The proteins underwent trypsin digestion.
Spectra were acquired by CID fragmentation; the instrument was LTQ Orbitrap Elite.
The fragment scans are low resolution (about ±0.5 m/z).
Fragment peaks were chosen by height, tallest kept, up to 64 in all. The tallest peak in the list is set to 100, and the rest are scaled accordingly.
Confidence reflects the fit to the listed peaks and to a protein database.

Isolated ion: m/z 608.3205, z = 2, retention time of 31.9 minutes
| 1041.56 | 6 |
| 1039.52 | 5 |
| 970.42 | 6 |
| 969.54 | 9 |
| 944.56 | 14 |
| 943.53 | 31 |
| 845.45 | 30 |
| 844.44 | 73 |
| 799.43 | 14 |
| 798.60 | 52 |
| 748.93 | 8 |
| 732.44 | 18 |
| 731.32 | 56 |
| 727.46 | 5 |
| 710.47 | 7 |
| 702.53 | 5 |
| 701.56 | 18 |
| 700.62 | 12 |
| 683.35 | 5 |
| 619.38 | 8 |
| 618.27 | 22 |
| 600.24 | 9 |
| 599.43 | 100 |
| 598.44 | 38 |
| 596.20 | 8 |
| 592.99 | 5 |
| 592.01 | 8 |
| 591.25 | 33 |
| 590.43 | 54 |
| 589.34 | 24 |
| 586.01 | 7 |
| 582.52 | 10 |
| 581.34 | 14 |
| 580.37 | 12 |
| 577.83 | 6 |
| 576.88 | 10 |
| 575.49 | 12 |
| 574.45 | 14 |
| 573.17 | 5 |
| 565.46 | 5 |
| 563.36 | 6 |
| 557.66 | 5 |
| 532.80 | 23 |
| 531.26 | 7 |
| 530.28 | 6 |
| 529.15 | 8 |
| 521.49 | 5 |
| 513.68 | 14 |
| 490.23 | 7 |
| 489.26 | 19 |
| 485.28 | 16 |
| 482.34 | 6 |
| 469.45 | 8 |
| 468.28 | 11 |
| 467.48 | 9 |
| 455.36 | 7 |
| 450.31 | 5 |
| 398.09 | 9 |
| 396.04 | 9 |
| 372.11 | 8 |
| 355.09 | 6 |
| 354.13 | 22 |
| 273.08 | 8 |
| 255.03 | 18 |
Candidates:
#1 NGTVILENEAR: 99%
PTMs: none
Monoisotopic mass: 1214.6255 Da
Error: +0.8 ppm
Intensity explained: 53%
Backbone bonds with an ion: 6 of 10
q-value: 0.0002
Measured neutral mass: 1214.626 Da
Fragment assignments: b3-H2O (255.03), b3 (273.08), b4-H2O (354.13), b4 (372.11), b5-NH3 (468.28), b5 (485.28), y4 (489.26), y4 13C (490.23), b6-H2O (580.37), b6-NH3 (581.34), b6 (598.44), precursor-H2O++ (599.43), y5 (618.27), y5 13C (619.38), b7-NH3 (710.47), b7 (727.46), y6 (731.32), y6 13C (732.44), y7 (844.44), y7 13C (845.45), y8 (943.53), y8 13C (944.56), b10 (1041.56)